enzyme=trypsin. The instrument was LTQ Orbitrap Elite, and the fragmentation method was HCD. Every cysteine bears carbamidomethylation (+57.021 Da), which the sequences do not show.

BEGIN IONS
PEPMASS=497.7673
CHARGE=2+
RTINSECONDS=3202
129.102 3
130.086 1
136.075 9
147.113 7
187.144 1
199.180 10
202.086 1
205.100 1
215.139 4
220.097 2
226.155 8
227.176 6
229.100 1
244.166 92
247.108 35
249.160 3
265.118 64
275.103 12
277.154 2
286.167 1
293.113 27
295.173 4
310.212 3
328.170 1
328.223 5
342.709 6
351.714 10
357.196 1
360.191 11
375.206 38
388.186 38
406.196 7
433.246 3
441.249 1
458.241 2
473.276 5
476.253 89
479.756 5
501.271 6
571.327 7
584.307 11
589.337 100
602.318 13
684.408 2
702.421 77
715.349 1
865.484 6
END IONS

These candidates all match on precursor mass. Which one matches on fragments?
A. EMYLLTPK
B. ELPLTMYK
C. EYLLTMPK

(C)

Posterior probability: 99%
Interpreted peaks: 147.113 -> y1, 244.166 -> y2, 375.206 -> y3, 476.253 -> y4, 589.337 -> y5, 295.173 -> y5++, 702.421 -> y6, 351.714 -> y6++, 865.484 -> y7, 433.246 -> y7++, 293.113 -> b2, 406.196 -> b3, 129.102 -> y1-H2O, 130.086 -> y1-NH3, 226.155 -> y2-H2O, 357.196 -> y3-H2O, 458.241 -> y4-H2O, 571.327 -> y5-H2O, 286.167 -> y5-H2O++, 684.408 -> y6-H2O, 342.709 -> y6-H2O++, 275.103 -> b2-H2O, 388.186 -> b3-H2O, 501.271 -> b4-H2O, 602.318 -> b5-H2O, 265.118 -> a2, 187.144 -> int LT-CO, 199.180 -> int LL-CO, 215.139 -> int LT, 227.176 -> int LL, 229.100 -> int MP, 249.160 -> int YL-CO, 277.154 -> int YL, 310.212 -> int LLT-H2O, 328.223 -> int LLT, 136.075 -> Imm-Y